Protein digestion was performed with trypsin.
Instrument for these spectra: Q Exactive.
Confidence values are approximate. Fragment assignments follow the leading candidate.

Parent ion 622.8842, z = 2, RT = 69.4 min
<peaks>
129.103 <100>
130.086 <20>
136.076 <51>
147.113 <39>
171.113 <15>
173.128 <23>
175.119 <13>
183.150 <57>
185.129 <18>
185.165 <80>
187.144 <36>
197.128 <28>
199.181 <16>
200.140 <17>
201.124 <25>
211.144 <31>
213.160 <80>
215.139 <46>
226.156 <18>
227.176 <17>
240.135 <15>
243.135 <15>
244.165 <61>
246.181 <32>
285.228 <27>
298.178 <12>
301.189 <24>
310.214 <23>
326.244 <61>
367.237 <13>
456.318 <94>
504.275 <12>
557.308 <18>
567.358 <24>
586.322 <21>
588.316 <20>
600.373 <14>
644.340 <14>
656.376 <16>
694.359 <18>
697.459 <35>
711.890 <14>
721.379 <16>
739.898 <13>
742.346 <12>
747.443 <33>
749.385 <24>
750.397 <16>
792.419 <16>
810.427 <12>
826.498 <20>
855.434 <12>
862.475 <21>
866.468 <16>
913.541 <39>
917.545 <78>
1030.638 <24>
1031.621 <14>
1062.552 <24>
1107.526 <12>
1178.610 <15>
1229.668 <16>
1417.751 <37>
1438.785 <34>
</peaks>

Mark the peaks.
147.113 -> y1, 244.165 -> y2, 600.373 -> y6, 747.443 -> y7, 917.545 -> y9, 1030.638 -> y10, 215.139 -> b2, 129.103 -> y1-H2O, 130.086 -> y1-NH3, 226.156 -> y2-H2O, 197.128 -> b2-H2O, 310.214 -> b3-H2O, 367.237 -> b4-H2O, 187.144 -> a2

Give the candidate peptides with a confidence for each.
ITIGLFGTVVPK
Estimated probability: 0.99
Likely co-fragmented peptide: VLLVPLSNNSELQPIVK/3 at m/z 621.70, with 213.160 -> b2, 246.181 -> y2, 326.244 -> b3, 456.318 -> y4, 697.459 -> y6, 913.541 -> y8, 1438.785 -> y13